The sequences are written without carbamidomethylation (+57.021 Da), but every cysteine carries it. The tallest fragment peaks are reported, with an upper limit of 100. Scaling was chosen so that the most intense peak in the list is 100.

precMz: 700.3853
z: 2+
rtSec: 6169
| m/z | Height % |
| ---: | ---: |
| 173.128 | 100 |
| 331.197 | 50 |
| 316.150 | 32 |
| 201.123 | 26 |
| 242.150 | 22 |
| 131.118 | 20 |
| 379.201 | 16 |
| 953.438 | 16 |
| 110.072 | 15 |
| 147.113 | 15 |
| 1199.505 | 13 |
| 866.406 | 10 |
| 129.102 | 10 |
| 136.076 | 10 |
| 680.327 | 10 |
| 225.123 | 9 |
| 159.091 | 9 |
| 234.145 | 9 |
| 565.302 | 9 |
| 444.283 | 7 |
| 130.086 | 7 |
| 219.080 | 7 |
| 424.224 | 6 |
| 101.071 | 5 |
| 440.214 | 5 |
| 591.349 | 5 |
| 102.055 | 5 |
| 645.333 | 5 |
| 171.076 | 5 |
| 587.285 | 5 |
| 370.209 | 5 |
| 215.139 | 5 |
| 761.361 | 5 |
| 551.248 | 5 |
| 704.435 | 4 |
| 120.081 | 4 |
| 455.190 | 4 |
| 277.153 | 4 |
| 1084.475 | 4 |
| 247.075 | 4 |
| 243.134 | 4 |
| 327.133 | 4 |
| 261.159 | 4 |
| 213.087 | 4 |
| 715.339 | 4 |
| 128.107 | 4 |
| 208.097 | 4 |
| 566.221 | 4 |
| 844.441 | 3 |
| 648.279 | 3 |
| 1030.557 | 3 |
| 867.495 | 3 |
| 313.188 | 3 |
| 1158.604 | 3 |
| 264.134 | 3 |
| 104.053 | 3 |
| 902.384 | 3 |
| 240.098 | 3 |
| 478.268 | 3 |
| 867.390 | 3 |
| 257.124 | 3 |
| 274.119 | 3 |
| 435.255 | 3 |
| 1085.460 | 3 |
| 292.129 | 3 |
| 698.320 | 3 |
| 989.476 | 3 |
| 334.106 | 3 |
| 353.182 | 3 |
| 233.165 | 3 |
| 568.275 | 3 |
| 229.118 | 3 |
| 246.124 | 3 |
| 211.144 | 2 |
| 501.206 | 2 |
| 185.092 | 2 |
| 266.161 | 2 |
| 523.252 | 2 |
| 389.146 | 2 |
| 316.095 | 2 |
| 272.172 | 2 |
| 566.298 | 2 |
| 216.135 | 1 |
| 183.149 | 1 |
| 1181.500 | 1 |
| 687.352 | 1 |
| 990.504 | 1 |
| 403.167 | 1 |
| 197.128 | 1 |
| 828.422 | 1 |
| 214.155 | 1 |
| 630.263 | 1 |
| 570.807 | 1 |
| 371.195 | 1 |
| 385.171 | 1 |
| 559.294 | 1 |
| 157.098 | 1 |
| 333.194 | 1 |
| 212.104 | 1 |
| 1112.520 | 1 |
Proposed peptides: {"LQQYYIFIPSK": 0.99}
Molecular formula: C69H102N14O17 | Calculated monoisotopic mass: 1398.7547 Da | Explained intensity: 31% | Protein's organism: Homo sapiens
Fragment assignments: [(101.071, "imm. Q"), (120.081, "imm. F"), (129.102, "y1-H2O+"), (130.086, "y1-NH3+"), (136.076, "imm. Y"), (147.113, "y1+"), (214.155, "a2+"), (216.135, "y2-H2O+"), (225.123, "b2-NH3+"), (234.145, "y2+"), (242.150, "b2+"), (313.188, "y3-H2O+"), (331.197, "y3+"), (353.182, "b3-NH3+"), (370.209, "b3+"), (424.224, "int. YIF"), (440.214, "int. YYI"), (444.283, "y4+"), (455.190, "int. QYY"), (568.275, "int. QYYI"), (570.807, "y9-H2O++"), (587.285, "int. YYIF"), (591.349, "y5+"), (704.435, "y6+"), (867.495, "y7+"), (1030.557, "y8+")]
Looks chimeric with: SIDMSWDSVTMK (2+), giving b2+ 201.123, b3+ 316.150, y3+ 379.201, y4+ 478.268, y5+ 565.302, y6+ 680.327, y7+ 866.406, y8+ 953.438, y9+ 1084.475, y10+ 1199.505

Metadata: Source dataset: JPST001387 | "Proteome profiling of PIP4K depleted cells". Sample from Homo sapiens. Conditions of this sample: strain: U2OS; material: cells. The proteins were cleaved with trypsin. Instrument used: Q Exactive.